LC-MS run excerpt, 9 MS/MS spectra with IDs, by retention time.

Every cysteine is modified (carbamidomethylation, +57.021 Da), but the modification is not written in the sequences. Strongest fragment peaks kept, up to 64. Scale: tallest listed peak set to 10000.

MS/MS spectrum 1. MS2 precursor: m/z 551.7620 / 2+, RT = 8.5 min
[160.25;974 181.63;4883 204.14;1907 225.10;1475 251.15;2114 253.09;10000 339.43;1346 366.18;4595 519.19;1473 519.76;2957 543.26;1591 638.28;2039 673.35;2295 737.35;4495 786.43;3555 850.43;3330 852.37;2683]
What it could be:
  DHLVESAM(ox)GK 90%
Precursor mass error: -2.7 ppm
Explained intensity: 71%
Organism: Saccharomyces cerevisiae
Neutral mass: 1101.509 Da
Interpreted peaks:
204.14 y2
225.10 a2
251.15 HL internal
253.09 b2
366.18 b3
519.76 prec-CH4SO++
638.28 y6
737.35 y7
786.43 y8-CH4SO
850.43 y8

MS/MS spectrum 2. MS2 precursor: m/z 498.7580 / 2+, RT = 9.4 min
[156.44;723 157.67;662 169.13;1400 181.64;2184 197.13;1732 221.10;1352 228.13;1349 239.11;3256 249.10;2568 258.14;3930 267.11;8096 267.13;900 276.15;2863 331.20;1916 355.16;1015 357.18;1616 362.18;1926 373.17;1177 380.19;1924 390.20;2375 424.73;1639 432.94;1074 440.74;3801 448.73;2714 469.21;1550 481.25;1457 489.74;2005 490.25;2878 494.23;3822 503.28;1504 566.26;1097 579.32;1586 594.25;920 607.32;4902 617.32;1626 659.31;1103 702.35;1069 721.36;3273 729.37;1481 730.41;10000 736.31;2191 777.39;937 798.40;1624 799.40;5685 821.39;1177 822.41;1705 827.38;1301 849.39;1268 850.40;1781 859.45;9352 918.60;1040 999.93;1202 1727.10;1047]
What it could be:
  HELNLNEK 99%
Precursor mass error: -2.2 ppm
Explained intensity: 58%
Organism: Saccharomyces cerevisiae
Neutral mass: 995.501 Da
Interpreted peaks:
228.13 LN internal
239.11 a2
249.10 b2-H2O
258.14 y2-H2O
267.11 b2
276.15 y2
357.18 ELN internal
362.18 b3-H2O
373.17 y3-NH3
380.19 b3
390.20 y3
490.25 prec-NH3++
494.23 b4
503.28 y4
579.32 a5
607.32 b5
617.32 y5
721.36 b6
730.41 y6
850.40 b7
859.45 y7

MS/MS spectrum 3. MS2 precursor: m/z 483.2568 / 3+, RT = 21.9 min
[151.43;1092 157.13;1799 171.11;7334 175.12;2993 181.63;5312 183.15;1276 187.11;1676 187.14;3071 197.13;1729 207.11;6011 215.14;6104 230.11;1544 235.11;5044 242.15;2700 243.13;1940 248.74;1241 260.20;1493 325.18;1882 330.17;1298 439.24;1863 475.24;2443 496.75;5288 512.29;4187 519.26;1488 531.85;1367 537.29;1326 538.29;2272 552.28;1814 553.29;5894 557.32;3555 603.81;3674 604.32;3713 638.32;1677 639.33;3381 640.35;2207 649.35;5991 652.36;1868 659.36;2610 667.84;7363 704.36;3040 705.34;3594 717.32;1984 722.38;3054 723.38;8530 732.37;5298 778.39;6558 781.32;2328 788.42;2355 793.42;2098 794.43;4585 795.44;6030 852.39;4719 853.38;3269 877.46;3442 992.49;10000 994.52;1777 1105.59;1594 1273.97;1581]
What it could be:
  LGATIDVEHSHLR 99%
Precursor mass error: -6.5 ppm
Explained intensity: 43%
Organism: Saccharomyces cerevisiae
Neutral mass: 1446.749 Da
Interpreted peaks:
171.11 b2
175.12 y1
230.11 GAT internal
242.15 b3
325.18 y5++
330.17 TID internal
439.24 y7++
475.24 HSHL internal
496.75 y8++
512.29 y4
553.29 y9++
603.81 y10++
604.32 y10++ 13C
639.33 y11++
649.35 y5
652.36 b7-H2O
667.84 y12++
778.39 y6
877.46 y7
992.49 y8

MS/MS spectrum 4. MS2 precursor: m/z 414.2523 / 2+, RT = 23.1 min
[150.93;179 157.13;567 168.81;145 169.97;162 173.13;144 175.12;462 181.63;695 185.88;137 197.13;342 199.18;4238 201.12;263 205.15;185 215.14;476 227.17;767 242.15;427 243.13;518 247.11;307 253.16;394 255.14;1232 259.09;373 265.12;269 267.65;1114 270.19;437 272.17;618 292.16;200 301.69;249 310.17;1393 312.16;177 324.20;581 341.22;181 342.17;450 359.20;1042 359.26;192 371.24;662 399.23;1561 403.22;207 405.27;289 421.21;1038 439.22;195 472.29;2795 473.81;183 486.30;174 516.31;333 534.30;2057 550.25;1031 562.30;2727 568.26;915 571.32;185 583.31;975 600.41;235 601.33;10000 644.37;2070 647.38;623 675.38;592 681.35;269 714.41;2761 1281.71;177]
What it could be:
  IIEISPR 99%
Precursor mass error: -1.5 ppm
Explained intensity: 53%
Organism: Saccharomyces cerevisiae
Neutral mass: 826.490 Da
Interpreted peaks:
173.13 IS-CO internal
175.12 y1
199.18 a2
201.12 IS internal
215.14 IE-CO internal
227.17 b2
243.13 IE internal
255.14 y2-NH3
272.17 y2
292.16 y5-H2O++
342.17 y3-NH3
359.20 y3
472.29 y4
583.31 y5-H2O
601.33 y5
714.41 y6

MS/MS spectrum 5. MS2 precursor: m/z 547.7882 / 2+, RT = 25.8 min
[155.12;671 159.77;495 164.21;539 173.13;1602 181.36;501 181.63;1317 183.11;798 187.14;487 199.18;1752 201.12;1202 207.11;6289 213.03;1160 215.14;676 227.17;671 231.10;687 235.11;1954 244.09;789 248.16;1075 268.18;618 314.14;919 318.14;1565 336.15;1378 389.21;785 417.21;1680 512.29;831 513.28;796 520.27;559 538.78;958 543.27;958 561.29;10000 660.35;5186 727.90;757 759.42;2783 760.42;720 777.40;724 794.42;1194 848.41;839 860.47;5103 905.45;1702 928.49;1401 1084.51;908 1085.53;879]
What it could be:
  SFTVVPSETK 99%
Precursor mass error: -3.4 ppm
Explained intensity: 67%
Organism: Saccharomyces cerevisiae
Neutral mass: 1093.562 Da
Interpreted peaks:
173.13 TV-CO internal
183.11 TV-H2O internal
201.12 TV internal
207.11 a2
231.10 ET internal
235.11 b2
248.16 y2
314.14 PSE internal
318.14 b3-H2O
336.15 b3
417.21 b4-H2O
538.78 prec-H2O++
543.27 y5-H2O
561.29 y5
660.35 y6
759.42 y7
860.47 y8

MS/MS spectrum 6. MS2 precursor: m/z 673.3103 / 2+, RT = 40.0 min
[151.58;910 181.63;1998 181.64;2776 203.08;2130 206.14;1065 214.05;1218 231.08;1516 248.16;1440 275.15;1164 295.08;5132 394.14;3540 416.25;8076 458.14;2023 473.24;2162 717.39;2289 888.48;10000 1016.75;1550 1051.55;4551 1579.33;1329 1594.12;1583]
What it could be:
  M(ox)M(ox)YPFLDPATK 90%
Precursor mass error: -2.5 ppm
Explained intensity: 68%
Organism: Saccharomyces cerevisiae
Neutral mass: 1344.606 Da
Interpreted peaks:
231.08 b2-CH4SO
248.16 y2
295.08 b2
394.14 b3-CH4SO
416.25 y4
458.14 b3
473.24 PFLD internal
888.48 y8
1051.55 y9

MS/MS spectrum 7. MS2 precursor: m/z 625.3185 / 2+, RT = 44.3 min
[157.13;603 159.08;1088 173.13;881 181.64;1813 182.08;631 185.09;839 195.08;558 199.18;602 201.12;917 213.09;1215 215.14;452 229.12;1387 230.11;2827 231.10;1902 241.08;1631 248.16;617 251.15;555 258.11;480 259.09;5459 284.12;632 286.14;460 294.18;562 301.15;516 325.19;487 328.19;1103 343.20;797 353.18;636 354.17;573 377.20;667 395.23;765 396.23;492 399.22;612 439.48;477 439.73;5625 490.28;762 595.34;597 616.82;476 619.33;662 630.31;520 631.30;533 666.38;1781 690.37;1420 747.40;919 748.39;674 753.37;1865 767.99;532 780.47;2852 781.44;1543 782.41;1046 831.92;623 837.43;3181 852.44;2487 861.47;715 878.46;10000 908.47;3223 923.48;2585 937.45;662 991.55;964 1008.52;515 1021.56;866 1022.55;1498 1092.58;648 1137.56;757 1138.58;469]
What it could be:
  EELPDASLFTK 99%
Precursor mass error: -1.1 ppm
Explained intensity: 37%
Organism: Saccharomyces cerevisiae
Neutral mass: 1248.622 Da
Interpreted peaks:
231.10 a2
241.08 b2-H2O
248.16 y2
259.09 b2
284.12 PDA internal
354.17 b3-H2O
395.23 y3
439.73 y8++
595.34 y5
631.30 PDASLF internal
666.38 y6
878.46 y8
991.55 y9

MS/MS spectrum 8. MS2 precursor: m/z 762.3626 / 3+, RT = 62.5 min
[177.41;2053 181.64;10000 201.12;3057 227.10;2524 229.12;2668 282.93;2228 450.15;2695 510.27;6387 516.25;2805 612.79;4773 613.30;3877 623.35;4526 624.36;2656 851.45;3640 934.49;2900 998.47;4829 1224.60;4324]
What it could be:
  IDIASFANDNPEM(ox)DLLSTFR 90%
Precursor mass error: -1.0 ppm
Explained intensity: 60%
Organism: Saccharomyces cerevisiae
Neutral mass: 2284.066 Da
Interpreted peaks:
201.12 a2
227.10 PE internal
229.12 b2
510.27 y4
612.79 y10++
623.35 y5
851.45 y7
934.49 y8-CH4SO
998.47 y8
1224.60 y10

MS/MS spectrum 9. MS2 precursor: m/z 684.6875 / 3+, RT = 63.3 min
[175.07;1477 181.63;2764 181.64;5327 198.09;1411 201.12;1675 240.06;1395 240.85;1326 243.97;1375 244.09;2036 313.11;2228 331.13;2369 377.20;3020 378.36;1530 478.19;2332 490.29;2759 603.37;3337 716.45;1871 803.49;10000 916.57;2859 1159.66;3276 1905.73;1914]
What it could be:
  DSQFSSLQDQLSLLLTEK 99%
Precursor mass error: -0.8 ppm
Explained intensity: 70%
Organism: Saccharomyces cerevisiae
Neutral mass: 2051.041 Da
Interpreted peaks:
175.07 a2
201.12 SL internal
244.09 QD internal
313.11 b3-H2O
331.13 b3
377.20 y3
478.19 b4
490.29 y4
603.37 y5
716.45 y6
803.49 y7
916.57 y8
1159.66 y10

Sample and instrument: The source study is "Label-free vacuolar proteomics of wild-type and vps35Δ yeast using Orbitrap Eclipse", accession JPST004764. Sample from Saccharomyces cerevisiae. The study asks which proteins, especially retromer cargoes, accumulate in the vacuole when the retromer subunit Vps35 is missing. Vacuoles were isolated from wild-type and vps35 deletion budding yeast grown to stationary phase and compared by label-free proteomics. Sample details: strain: BY4741; material: isolated vacuoles; genotype: wild type; time: stationary phase. Enzyme: trypsin. The peptide ions were fragmented by HCD; the mass spectrometer was Orbitrap Eclipse.